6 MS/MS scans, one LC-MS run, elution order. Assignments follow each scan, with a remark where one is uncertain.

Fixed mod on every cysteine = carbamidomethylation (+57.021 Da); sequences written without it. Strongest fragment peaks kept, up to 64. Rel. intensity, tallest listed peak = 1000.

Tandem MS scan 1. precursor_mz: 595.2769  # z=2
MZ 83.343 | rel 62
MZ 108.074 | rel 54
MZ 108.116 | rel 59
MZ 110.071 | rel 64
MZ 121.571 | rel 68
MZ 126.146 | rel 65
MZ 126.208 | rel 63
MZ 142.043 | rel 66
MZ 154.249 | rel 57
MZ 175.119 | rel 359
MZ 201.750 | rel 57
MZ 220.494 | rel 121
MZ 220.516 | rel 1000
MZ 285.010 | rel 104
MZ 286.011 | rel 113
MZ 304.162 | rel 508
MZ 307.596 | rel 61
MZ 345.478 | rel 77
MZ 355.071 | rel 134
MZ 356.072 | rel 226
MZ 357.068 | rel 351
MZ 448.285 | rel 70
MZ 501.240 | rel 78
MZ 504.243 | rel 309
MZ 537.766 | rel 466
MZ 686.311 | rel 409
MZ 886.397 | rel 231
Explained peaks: 175.119 -> y1 | 304.162 -> y2 | 504.243 -> y4 | 537.766 -> y9^2 | 686.311 -> b6 | 886.397 -> b8
Best match: DREVADAEER, 90%
Modifications: none
Error: +1.8 ppm
Backbone bonds with an ion: 4 of 9
Measured neutral mass: 1188.539 Da
Residues the ladder does not order: R2-D6, A7-E8

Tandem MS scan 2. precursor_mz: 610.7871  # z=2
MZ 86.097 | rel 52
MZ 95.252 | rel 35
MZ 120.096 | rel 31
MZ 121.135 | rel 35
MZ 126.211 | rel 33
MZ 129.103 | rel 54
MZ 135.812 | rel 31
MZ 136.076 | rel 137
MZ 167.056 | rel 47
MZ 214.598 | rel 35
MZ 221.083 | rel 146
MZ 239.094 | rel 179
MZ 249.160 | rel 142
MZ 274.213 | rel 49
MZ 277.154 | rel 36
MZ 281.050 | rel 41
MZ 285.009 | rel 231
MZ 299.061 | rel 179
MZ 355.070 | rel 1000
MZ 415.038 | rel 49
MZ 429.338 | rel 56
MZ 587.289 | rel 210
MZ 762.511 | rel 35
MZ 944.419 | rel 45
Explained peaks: 86.097 -> immonium L/I | 136.076 -> immonium Y | 249.160 -> a2 | 277.154 -> b2 | 587.289 -> y5 | 944.419 -> y8
Best match: YLNQDPNNSR, 60%
Measured neutral mass: 1219.560 Da

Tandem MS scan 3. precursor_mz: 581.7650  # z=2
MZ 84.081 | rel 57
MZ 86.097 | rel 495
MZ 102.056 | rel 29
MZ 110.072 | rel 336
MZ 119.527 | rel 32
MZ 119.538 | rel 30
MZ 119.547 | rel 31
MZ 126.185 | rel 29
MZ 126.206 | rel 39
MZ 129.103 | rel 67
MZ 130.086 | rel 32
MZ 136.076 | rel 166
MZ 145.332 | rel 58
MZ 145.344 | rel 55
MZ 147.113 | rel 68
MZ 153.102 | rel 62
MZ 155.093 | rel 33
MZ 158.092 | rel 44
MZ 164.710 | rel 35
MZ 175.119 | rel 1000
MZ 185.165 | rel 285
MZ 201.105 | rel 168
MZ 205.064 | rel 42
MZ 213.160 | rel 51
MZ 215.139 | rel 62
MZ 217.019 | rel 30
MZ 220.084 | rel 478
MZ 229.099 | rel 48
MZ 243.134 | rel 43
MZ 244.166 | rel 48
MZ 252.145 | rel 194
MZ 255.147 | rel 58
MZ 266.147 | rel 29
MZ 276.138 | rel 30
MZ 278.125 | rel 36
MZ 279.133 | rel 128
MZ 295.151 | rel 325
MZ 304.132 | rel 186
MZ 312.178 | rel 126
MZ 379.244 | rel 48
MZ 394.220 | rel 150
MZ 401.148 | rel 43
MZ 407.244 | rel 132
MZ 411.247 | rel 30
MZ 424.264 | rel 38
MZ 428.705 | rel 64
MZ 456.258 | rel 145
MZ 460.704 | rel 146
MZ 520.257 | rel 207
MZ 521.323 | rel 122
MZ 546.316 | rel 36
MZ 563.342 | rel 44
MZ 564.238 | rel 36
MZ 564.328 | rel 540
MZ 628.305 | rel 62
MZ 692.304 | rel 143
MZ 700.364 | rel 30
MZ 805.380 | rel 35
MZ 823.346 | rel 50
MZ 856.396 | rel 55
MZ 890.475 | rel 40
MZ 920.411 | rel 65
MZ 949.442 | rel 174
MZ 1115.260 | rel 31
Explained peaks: 86.097 -> immonium L/I | 102.056 -> immonium E | 158.092 -> y1-17 | 175.119 -> y1 | 215.139 -> a2 | 243.134 -> b2 | 401.148 -> PMGD internal | 428.705 -> y8-64^2 | 456.258 -> y4-64 | 460.704 -> y8^2 | 520.257 -> y4 | 628.305 -> y6-64 | 692.304 -> y6 | 823.346 -> y7 | 856.396 -> y8-64
Best match: LEPMGDPTM(ox)R, 99%
Modifications: oxidation on M9
Error: -0.3 ppm
Backbone bonds with an ion: 5 of 9
Measured neutral mass: 1161.515 Da
Residues the ladder does not order: L1-E2, G5-D6, P7-M9

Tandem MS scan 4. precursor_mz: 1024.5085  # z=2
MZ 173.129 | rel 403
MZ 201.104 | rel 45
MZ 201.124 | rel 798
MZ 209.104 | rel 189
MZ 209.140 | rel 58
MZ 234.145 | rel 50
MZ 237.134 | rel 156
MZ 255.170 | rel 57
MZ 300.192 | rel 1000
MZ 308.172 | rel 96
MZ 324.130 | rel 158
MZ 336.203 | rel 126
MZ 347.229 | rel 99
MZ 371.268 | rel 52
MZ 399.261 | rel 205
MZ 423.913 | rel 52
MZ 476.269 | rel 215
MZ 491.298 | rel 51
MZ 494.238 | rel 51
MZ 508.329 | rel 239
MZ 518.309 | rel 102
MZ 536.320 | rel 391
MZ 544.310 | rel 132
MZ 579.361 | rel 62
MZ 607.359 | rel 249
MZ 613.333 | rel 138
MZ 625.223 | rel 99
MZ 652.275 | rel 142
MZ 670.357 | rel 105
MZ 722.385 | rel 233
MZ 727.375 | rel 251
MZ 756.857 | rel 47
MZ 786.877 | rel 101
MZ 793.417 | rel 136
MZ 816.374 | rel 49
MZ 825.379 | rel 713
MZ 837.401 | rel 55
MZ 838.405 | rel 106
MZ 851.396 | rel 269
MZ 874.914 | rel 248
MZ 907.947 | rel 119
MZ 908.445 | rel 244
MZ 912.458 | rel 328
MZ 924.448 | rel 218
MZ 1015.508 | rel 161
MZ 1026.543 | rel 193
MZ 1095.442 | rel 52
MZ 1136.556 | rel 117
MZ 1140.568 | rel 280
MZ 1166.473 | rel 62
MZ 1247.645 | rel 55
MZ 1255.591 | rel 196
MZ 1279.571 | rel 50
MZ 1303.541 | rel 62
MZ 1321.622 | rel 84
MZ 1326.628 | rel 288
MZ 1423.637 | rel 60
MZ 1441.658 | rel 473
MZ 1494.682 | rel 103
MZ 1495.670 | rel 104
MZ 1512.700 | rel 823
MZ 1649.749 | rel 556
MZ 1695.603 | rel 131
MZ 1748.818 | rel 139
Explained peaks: 173.129 -> a2 | 201.124 -> b2 | 209.104 -> HA internal | 209.140 -> VH-28 internal | 234.145 -> y2 | 237.134 -> VH internal | 300.192 -> b3 | 308.172 -> VHA internal | 324.130 -> HAD internal | 336.203 -> VVH internal | 347.229 -> y3 | 371.268 -> a4 | 399.261 -> b4 | 476.269 -> y4 | 518.309 -> b5-18 | 536.320 -> b5 | 579.361 -> a6 | 607.359 -> b6 | 613.333 -> y5 | 670.357 -> y6 | 722.385 -> b7 | 727.375 -> y7 | 756.857 -> y15^2 | 786.877 -> b16^2 | 793.417 -> b8 | 816.374 -> y16-18^2 | 825.379 -> y16^2 | 838.405 -> y8-17 | 851.396 -> b17^2 | 874.914 -> y17^2 | 907.947 -> b18^2 | 908.445 -> b9 | 912.458 -> y9 | 924.448 -> y18^2 | 1015.508 -> p-18^2 | 1136.556 -> b11 | 1140.568 -> y11 | 1255.591 -> y12 | 1326.628 -> y13 | 1423.637 -> y14-18 | 1441.658 -> y14 | 1494.682 -> y15-18 | 1495.670 -> y15-17 | 1512.700 -> y15 | 1649.749 -> y16 | 1748.818 -> y17
Best match: TVVVHADADDLGQGGHELSK, 99%
Modifications: none
Error: +2.6 ppm
Backbone bonds with an ion: 15 of 19
Measured neutral mass: 2047.002 Da
Residues the ladder does not order: T1-V2, D10-L11, G12-Q13, S19-K20

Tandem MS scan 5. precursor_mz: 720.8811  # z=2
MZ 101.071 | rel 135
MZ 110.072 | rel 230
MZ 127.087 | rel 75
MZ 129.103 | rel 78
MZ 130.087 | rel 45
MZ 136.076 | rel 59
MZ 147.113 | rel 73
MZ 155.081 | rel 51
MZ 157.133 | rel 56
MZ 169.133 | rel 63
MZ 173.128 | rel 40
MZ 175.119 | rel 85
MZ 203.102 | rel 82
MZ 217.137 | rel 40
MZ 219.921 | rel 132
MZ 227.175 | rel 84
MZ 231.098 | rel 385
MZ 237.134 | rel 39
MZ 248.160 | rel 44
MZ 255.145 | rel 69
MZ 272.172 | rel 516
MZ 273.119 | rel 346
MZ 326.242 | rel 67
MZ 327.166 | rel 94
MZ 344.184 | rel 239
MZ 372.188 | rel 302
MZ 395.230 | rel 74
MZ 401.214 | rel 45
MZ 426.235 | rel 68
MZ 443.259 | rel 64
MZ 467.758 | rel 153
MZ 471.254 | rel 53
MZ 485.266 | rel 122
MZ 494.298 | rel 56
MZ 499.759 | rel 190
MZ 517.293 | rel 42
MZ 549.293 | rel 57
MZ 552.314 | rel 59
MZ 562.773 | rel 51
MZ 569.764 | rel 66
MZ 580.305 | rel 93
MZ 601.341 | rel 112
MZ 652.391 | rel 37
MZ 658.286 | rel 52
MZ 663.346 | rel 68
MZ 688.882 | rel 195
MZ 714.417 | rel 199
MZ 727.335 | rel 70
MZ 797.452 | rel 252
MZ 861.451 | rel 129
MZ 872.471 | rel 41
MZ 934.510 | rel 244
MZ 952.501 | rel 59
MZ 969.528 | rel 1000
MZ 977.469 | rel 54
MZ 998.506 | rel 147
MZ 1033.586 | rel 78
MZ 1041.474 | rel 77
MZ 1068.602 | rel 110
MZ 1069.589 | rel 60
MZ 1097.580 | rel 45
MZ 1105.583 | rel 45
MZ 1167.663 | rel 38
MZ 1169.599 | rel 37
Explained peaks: 110.072 -> immonium H | 175.119 -> y1 | 203.102 -> a2 | 231.098 -> b2 | 255.145 -> y2-17 | 272.172 -> y2 | 344.184 -> b3 | 401.214 -> y3 | 467.758 -> y8-64^2 | 499.759 -> y8^2 | 517.293 -> y9-64^2 | 549.293 -> y9^2 | 552.314 -> a5 | 580.305 -> b5 | 663.346 -> b6-64 | 688.882 -> p-64^2 | 714.417 -> y6 | 797.452 -> y7-64 | 861.451 -> y7 | 934.510 -> y8-64 | 998.506 -> y8 | 1033.586 -> y9-64 | 1097.580 -> y9 | 1105.583 -> b10-64 | 1169.599 -> b10
Best match: TEIVHM(ox)ITVEPR, 99%
Modifications: oxidation on M6
Error: +2.4 ppm
Backbone bonds with an ion: 8 of 11
Measured neutral mass: 1439.748 Da
Residues the ladder does not order: T1-E2, I7-V9
Likely interfering peptide: SGQVVPGYGHAVLR (2+), giving 273.119 -> b3 | 372.188 -> b4 | 471.254 -> b5 | 652.391 -> y6 | 872.471 -> y8 | 969.528 -> y9 | 1068.602 -> y10 | 1167.663 -> y11

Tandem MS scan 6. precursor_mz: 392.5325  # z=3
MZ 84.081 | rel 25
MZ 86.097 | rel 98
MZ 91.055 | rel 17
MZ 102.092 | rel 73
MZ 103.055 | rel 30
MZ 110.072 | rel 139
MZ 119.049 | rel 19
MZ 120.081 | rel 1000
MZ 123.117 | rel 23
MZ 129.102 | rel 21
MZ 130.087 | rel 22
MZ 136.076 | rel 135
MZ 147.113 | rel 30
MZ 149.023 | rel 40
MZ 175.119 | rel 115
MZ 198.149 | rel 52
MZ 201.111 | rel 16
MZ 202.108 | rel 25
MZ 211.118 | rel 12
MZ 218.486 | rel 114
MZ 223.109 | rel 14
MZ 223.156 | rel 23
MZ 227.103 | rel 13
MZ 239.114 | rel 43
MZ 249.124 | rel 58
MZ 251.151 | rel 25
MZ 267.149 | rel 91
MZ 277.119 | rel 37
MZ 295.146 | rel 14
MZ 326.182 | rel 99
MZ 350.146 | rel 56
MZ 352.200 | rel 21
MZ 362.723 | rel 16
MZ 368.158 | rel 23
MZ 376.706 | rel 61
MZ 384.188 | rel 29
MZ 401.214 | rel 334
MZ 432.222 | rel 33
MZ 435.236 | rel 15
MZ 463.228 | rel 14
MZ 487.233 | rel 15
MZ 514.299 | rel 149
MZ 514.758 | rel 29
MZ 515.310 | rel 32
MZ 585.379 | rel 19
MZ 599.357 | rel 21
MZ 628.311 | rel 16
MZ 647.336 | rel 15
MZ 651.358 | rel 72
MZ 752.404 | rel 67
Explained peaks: 86.097 -> immonium L/I | 110.072 -> immonium H | 120.081 -> immonium F | 175.119 -> y1 | 201.111 -> y3^2 | 211.118 -> TH-28 internal | 223.156 -> HL-28 internal | 227.103 -> PE internal | 239.114 -> TH internal | 249.124 -> FE-28 internal | 251.151 -> HL internal | 267.149 -> a2 | 277.119 -> FE internal | 295.146 -> b2 | 326.182 -> y5^2 | 350.146 -> ETH-18 internal | 352.200 -> THL internal | 368.158 -> ETH internal | 376.706 -> y6^2 | 384.188 -> y3-17 | 401.214 -> y3 | 432.222 -> y7-18^2 | 514.299 -> y4 | 514.758 -> y8^2 | 651.358 -> y5 | 752.404 -> y6
Best match: FFETHLPER, 99%
Modifications: none
Error: -1.2 ppm
Backbone bonds with an ion: 7 of 8
Measured neutral mass: 1174.576 Da
Residues the ladder does not order: P7-E8

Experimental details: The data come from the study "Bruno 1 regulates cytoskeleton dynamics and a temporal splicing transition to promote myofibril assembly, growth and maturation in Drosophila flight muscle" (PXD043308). Organism: Drosophila melanogaster. Sample conditions: material: flight muscle. Digest: trypsin. Peptides were fragmented with HCD and the spectra were recorded on Q Exactive HF.